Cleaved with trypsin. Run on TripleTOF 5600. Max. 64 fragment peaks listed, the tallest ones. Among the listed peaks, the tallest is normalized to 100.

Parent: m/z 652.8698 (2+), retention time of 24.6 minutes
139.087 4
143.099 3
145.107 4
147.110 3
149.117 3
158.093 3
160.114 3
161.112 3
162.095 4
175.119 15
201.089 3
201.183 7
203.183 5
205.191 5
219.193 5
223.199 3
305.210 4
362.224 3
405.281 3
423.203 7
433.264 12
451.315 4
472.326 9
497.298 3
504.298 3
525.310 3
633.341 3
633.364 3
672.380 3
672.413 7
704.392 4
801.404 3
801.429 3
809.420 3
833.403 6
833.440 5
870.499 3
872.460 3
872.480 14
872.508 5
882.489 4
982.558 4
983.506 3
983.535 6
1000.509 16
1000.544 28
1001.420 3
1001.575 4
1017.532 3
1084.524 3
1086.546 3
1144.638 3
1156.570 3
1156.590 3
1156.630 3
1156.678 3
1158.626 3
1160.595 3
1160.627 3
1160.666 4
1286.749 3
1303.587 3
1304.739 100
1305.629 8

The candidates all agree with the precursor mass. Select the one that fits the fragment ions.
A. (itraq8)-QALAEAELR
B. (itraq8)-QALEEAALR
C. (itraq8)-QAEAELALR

Option C.

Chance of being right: 99%
Matched peaks: 175.119 y1, 472.326 y4, 672.413 y6, 872.480 y8, 433.264 b1, 633.341 b3, 704.392 b4, 833.440 b5, 1017.532 b7, 158.093 y1-NH3, 1000.509 b7-NH3, 405.281 a1, 1304.739 parent